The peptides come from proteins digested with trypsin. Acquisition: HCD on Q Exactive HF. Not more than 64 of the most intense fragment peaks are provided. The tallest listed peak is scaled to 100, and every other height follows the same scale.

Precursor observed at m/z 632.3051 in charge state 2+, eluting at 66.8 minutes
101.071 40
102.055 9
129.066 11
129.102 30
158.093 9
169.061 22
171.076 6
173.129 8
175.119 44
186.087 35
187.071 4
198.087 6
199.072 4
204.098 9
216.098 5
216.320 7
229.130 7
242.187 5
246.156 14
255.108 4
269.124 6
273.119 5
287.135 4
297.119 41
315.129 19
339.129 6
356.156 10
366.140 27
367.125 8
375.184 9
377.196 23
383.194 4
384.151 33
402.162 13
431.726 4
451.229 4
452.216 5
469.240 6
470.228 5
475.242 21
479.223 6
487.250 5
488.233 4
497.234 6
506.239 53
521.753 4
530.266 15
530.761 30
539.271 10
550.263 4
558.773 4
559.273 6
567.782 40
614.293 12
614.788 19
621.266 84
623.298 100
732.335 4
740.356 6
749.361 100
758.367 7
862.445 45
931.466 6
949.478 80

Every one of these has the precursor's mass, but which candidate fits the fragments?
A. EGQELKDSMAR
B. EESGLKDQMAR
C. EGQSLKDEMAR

C, that is, EGQSLKDEMAR. Tally of matched b and y ions: 9 for A, 4 for B and 17 for C.

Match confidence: 99%
Annotation:
101.071 imm(Q)
102.055 a1
158.093 y1-NH3
169.061 b2-H2O
175.119 y1
186.087 int. GQ
187.071 b2
198.087 int. QS-H2O
216.098 int. QS
229.130 y2-NH3
242.187 int. LK
246.156 y2
255.108 int. GQS-H2O
273.119 int. GQS
287.135 a3
297.119 b3-H2O
315.129 b3
375.184 y6(2+)
377.196 y3
384.151 b4-H2O
402.162 b4
431.726 y7(2+)
475.242 y8(2+)
488.233 y4-H2O
497.234 b5-H2O
506.239 y4
530.266 y9-H2O(2+)
530.761 y9-NH3(2+)
539.271 y9(2+)
558.773 y10-H2O(2+)
559.273 y10-NH3(2+)
567.782 y10(2+)
621.266 y5
623.298 precursor-H2O(2+)
732.335 y6-NH3
740.356 b7-H2O
749.361 y6
758.367 b7
862.445 y7
931.466 y8-H2O
949.478 y8